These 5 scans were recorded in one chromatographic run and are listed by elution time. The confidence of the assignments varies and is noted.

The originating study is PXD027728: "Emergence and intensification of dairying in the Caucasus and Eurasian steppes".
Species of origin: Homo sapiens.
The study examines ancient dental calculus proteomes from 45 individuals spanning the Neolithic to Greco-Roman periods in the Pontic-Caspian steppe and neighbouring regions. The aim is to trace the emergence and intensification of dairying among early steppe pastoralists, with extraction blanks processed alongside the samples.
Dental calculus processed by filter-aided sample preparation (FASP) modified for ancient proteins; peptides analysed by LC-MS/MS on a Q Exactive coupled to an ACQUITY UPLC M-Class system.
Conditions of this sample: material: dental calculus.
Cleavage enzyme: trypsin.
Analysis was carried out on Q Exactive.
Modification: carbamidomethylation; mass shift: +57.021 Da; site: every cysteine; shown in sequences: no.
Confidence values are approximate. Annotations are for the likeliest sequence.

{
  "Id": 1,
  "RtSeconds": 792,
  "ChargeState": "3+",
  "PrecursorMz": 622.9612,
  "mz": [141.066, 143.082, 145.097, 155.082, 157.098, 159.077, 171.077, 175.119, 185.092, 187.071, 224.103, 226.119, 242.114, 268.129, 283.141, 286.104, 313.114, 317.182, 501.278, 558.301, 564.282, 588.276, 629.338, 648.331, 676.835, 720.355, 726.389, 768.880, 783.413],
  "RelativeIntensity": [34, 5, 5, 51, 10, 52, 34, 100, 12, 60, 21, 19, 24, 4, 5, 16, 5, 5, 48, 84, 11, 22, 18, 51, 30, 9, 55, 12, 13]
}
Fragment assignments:
mz,ion
175.119,y1 +R
588.276,y6
564.282,y12 2+
648.331,y14 2+ +PA
676.835,y15 2+ +G
720.355,y16 2+ +S
768.880,y17 2+ +P
187.071,b2 +GE
313.114,b4-H2O
159.077,a2
143.082,int. P[Oxidation]G-CO
155.082,int. GP
157.098,int. PS-CO
171.077,int. P[Oxidation]G
185.092,int. PS
224.103,int. SGP-H2O
226.119,int. GPA
242.114,int. SGP
283.141,int. GPAG
286.104,int. P[Oxidation]GD
Hits:
* GESGPSGPAGPTGARGAP[Oxidation]GDR	less likely, 35%
* another sequence or form	more likely than not, 65%

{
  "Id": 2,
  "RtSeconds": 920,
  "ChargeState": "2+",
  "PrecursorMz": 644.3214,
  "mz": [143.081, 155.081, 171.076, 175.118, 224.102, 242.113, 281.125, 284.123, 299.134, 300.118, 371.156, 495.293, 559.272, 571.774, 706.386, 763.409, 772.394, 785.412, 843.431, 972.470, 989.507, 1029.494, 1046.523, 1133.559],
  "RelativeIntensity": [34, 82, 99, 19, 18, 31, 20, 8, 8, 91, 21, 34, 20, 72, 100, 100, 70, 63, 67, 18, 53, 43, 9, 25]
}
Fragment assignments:
mz,ion
495.293,y5
706.386,y8 +PGG
763.409,y9 +G
989.507,y11 +PQ[Deamidated]
1046.523,y12 +G
1133.559,y13 +S
155.081,b2 +GP
242.113,b3 +S
299.134,b4 +G
972.470,y11-NH3
1029.494,y12-NH3
224.102,b3-H2O
281.125,b4-H2O
284.123,int. GPQ[Deamidated]
371.156,int. SGPQ[Deamidated]
Hits:
* GPSGPQ[Deamidated]GPGGPPGPK	highly likely, 85%
* another sequence or form	less likely, 15%
Calculated mass: 1286.6255 Da
Bond coverage: 6 of 14
Species: Homo sapiens

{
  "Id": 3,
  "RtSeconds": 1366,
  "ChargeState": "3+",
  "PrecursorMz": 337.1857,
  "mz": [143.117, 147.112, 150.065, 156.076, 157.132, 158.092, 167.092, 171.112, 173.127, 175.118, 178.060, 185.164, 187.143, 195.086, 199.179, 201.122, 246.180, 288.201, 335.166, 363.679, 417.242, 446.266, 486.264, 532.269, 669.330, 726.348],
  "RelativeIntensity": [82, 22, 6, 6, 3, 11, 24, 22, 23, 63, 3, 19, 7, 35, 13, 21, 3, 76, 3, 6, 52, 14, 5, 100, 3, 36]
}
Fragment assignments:
mz,ion
175.118,y1 +R
288.201,y2 +I
417.242,y3 +Q[Deamidated]
532.269,y4 +N[Deamidated]
669.330,y5 +H
335.166,y5 2+
726.348,y6 +G
363.679,y6 2+
171.112,b2 +LG
158.092,y1-NH3
143.117,a2
167.092,int. GH-CO
195.086,int. GH
Hits:
* LGLGHN[Deamidated]Q[Deamidated]IR	almost certain, 99%
Calculated mass: 1008.5352 Da
Bond coverage: 7 of 8
Species: Homo sapiens

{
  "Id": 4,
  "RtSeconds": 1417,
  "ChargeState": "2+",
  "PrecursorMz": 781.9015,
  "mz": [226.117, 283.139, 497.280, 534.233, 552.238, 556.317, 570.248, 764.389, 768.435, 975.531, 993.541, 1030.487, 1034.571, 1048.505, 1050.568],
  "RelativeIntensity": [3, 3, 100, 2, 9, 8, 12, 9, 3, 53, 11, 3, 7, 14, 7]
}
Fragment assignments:
mz,ion
556.317,y6
768.435,y8 +P[Oxidation]V
993.541,y11 +PAG
497.280,y11 2+
1050.568,y12 +G
570.248,b7
552.238,b7-H2O
226.117,int. GPA
283.139,int. GPAG
Hits:
* GETGPAGPAGP[Oxidation]VGPVGAR	less likely, 25%
* GETGPAGPAGPVGP[Oxidation]VGAR	less likely, 15%
* another sequence or form	about even, 60%
The peaks do not settle the modification site.

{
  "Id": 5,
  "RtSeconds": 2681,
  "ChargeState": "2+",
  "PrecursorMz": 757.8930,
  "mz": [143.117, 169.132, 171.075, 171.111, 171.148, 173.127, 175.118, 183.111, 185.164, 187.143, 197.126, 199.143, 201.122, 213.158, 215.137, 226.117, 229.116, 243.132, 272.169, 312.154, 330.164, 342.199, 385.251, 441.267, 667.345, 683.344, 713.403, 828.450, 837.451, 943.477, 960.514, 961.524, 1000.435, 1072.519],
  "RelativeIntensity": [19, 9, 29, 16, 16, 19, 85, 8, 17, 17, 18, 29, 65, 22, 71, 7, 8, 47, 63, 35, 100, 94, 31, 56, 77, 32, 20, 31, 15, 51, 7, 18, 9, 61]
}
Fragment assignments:
mz,ion
175.118,y1 +R
272.169,y2 +P
385.251,y3 +I
828.450,y8
943.477,y9 +N[Deamidated]
1072.519,y10 +E
215.137,b2 +IT
330.164,b3 +D
197.126,b2-H2O
312.154,b3-H2O
187.143,a2
173.127,int. SL-CO
183.111,int. SL-H2O
201.122,int. SL
229.116,int. DI
243.132,int. IE
Hits:
* ITDIEN[Deamidated]GSLAN[Deamidated]IPR	almost certain, 99%
Calculated mass: 1513.7624 Da
Bond coverage: 8 of 13
Species: Homo sapiens